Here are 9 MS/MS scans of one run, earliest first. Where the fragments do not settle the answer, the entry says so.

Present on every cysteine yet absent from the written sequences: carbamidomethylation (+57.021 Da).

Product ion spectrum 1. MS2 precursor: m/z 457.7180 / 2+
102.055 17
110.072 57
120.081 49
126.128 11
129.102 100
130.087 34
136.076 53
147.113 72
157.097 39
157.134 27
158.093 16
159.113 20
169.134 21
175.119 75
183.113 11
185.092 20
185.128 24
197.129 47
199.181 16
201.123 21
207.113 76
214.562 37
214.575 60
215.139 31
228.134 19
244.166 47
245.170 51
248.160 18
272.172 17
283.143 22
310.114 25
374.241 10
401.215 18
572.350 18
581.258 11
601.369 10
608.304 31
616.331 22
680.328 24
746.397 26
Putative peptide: no confident match

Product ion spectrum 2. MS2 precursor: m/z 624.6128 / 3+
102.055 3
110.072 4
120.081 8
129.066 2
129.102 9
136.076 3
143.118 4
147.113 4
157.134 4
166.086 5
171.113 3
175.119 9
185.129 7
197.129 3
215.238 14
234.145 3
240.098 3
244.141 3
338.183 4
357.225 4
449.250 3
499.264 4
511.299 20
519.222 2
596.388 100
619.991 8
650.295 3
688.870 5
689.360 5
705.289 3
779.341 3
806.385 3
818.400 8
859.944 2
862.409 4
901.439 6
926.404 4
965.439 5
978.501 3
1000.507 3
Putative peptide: ISENM(ox)NLQFENQM(ox)NK (0.90)
Theoretical neutral mass: 1870.8189 Da
Mass error: -1.3 ppm
Order not shown by the fragments: I1-N6, L7-Q8, N11-N14
Identified fragments:
147.11 y1 +K
650.30 y5
779.34 y6 +E
926.40 y7 +F
705.29 b6
129.10 y1-H2O
519.22 y4-NH3
862.41 y7-CH4SO
102.06 imm E
120.08 imm F

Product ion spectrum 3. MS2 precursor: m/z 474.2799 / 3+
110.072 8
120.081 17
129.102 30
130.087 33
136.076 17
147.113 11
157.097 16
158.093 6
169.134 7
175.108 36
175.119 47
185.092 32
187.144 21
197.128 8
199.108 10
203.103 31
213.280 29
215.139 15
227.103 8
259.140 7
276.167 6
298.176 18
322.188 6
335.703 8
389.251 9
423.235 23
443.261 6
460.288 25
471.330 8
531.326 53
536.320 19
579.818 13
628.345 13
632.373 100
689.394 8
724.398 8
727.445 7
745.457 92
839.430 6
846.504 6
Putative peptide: no peptide assigned

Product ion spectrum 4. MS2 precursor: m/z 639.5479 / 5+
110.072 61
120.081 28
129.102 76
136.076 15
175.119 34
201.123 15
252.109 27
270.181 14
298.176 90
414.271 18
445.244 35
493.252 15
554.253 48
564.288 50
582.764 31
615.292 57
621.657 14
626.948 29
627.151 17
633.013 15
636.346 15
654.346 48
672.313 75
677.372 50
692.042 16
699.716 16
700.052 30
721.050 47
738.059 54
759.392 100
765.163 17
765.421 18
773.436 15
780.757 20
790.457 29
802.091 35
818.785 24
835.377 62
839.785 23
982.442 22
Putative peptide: HNIQALLKDSIVQLCTARPERPM(ox)AFLR (0.90)
Theoretical neutral mass: 3192.7012 Da
Mass error: +0.6 ppm
Order not shown by the fragments: H1-N2, I3-Q4, V12-L26
Identified fragments:
175.12 y1 +R
654.35 y16³⁺
692.04 y17³⁺ +I
721.05 y18³⁺ +S
759.39 y19³⁺ +D
802.09 y20³⁺ +K
839.79 y21³⁺ +L
252.11 b2 +HN
493.25 b4 +IQ
564.29 b5 +A
677.37 b6 +L
790.46 b7 +L
445.24 y7-NH3²⁺
773.44 b7-NH3
201.12 internal SI
110.07 imm H
120.08 imm F

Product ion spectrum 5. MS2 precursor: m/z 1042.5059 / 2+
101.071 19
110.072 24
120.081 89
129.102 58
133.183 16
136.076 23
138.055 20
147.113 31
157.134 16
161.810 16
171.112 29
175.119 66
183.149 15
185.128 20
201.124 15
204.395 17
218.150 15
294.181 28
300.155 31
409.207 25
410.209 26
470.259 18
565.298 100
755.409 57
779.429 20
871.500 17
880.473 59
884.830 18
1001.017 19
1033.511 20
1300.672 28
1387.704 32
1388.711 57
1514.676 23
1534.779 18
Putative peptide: unidentified

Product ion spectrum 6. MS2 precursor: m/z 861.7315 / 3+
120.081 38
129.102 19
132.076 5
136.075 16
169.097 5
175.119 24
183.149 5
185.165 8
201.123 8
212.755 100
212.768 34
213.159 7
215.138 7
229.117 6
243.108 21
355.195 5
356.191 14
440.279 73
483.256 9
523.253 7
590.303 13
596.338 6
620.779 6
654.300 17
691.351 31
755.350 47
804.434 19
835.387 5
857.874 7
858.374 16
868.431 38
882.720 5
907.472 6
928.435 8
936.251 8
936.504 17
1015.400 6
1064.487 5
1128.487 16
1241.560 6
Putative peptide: none found

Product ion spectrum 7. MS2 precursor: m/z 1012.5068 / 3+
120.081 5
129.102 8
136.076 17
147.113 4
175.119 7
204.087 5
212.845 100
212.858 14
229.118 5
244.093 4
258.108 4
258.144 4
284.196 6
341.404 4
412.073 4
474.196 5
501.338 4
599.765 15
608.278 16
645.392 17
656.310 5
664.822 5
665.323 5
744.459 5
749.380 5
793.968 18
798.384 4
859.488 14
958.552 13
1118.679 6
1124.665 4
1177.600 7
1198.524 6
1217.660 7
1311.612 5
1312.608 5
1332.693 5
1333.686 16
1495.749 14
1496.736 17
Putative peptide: no reliable match

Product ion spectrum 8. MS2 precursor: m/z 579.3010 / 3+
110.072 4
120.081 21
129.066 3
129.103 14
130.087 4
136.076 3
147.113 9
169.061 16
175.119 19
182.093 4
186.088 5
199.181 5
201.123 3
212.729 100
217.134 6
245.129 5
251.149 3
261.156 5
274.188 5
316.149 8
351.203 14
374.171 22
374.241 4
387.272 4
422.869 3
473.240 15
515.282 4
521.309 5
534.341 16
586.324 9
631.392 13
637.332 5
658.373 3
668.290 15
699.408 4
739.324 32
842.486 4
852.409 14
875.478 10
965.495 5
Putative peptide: GQPFEVLIIASDDGFK (0.90)
Theoretical neutral mass: 1734.8829 Da
Mass error: -1.0 ppm
Order not shown by the fragments: G1-Q2, P3-L7, S11-D13, G14-F15
Identified fragments:
147.11 y1 +K
351.20 y3 +GF
668.29 y6 +SDD
739.32 y7 +A
852.41 y8 +I
965.50 y9 +I
186.09 b2 +GQ
129.10 y1-H2O
130.09 y1-NH3
169.06 b2-NH3
374.17 internal PFE
473.24 internal PFEV
586.32 internal PFEVL
699.41 internal PFEVLI
120.08 imm F

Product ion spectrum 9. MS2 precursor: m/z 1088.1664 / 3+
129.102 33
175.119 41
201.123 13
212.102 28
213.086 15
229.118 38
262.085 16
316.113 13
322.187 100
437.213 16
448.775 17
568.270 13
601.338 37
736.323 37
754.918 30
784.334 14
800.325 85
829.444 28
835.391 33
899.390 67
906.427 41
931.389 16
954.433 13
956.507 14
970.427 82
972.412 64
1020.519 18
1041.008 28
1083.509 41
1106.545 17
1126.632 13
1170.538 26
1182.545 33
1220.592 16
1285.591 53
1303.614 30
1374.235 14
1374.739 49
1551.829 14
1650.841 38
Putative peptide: no confident match
A peptide near this m/z would explain some peaks: KMDLIDLEDETIDAEVM(ox)NSLAVTM(ox)DDFR (3+), giving y1 175.12, y2 322.19, y3 437.21, b5 601.34, y6 800.33, b7 829.44, y7 899.39, y8 970.43, y9 1083.51, y10 1170.54, b11 1303.61

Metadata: Conditions of this sample: material: SDS-PAGE gel band of immunoprecipitate; treatment: immunoprecipitation with monoclonal antibody; extract: antibody pull-down, in-gel digest. The protease used was trypsin. Frag. method: HCD.